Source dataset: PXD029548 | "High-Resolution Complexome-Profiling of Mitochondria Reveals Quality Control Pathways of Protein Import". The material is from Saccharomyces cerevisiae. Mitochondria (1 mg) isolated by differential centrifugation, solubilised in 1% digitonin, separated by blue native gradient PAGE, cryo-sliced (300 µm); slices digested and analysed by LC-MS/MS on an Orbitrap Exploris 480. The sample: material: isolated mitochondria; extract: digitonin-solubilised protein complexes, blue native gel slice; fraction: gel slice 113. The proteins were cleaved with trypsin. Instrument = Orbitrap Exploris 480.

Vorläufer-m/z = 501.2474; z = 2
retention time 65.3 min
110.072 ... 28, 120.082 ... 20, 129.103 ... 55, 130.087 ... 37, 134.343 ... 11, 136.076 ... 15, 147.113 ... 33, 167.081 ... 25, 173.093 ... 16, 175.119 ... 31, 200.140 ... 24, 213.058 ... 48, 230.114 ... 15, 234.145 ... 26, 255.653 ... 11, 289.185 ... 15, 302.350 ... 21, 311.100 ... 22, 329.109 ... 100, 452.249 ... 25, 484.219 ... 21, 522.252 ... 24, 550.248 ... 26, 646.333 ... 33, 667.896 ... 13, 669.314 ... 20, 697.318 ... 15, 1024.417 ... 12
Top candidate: [Gln->pyro-Glu]-QMLGHFASK
Reliability: confident, 99%
Explained intensity: 43%; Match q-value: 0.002; Protein match: Large ribosomal subunit protein uL3m (MRPL9, P31334); Taxon: Saccharomyces cerevisiae; Neutral mass: 1000.480 Da; Residues whose order the peaks leave open: Q1-L3, G4-H5
Peak annotations: 110.07 is immonium H, 120.08 is immonium F, 129.10 is y(1)-H2O+, 130.09 is y(1)-NH3+, 147.11 is y(1)+, 234.15 is y(2)+, 452.25 is y(4)+, 522.25 is a(5)+, 550.25 is b(5)+, 646.33 is y(6)+, 697.32 is b(6)+